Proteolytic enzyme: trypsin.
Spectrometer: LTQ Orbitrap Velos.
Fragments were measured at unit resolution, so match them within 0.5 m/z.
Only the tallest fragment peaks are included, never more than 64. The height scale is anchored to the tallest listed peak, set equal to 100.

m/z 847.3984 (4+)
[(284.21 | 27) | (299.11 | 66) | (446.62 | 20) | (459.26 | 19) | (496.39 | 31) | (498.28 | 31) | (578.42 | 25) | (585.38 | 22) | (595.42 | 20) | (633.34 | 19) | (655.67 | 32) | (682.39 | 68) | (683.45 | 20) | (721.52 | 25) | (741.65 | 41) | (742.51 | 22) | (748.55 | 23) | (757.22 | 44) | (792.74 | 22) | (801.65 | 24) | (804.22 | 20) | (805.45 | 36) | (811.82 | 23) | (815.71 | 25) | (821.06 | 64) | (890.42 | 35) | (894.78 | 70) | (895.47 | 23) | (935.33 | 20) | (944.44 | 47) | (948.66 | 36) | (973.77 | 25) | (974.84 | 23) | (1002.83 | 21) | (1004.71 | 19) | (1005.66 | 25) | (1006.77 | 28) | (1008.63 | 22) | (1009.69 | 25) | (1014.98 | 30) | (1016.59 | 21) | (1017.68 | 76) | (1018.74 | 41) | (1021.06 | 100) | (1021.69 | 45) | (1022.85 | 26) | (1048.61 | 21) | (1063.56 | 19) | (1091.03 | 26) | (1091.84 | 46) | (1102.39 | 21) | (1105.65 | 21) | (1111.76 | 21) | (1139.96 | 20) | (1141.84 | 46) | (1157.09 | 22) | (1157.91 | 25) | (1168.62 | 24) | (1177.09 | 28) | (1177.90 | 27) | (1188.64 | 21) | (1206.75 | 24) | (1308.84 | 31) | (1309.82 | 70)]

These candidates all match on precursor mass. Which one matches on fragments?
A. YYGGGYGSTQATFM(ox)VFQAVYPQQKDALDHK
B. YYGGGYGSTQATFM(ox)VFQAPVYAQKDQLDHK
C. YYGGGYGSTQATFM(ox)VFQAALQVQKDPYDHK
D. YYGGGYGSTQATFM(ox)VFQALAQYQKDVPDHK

Choose D, YYGGGYGSTQATFM(ox)VFQALAQYQKDVPDHK. Ion types: b and y; matched: 16 for A, 16 for B, 16 for C and 18 for D.

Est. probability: 0.99
Fragment annotation: {"284.21": "y2", "299.11": "a2", "496.39": "y4", "498.28": "b5", "578.42": "y5-NH3", "595.42": "y5", "633.34": "a6", "721.52": "y12^2+", "757.22": "y13^2+", "805.45": "b8", "821.06": "y14^2+", "894.78": "y15^2+", "944.44": "y16^2+", "973.77": "b18^2+", "1016.59": "b10-H2O", "1017.68": "y17^2+", "1021.06": "y28^3+ or b19-H2O^2+", "1091.03": "y18^2+", "1105.65": "b11", "1141.84": "y19^2+", "1177.09": "y20^2+", "1188.64": "b12-H2O", "1206.75": "b12"}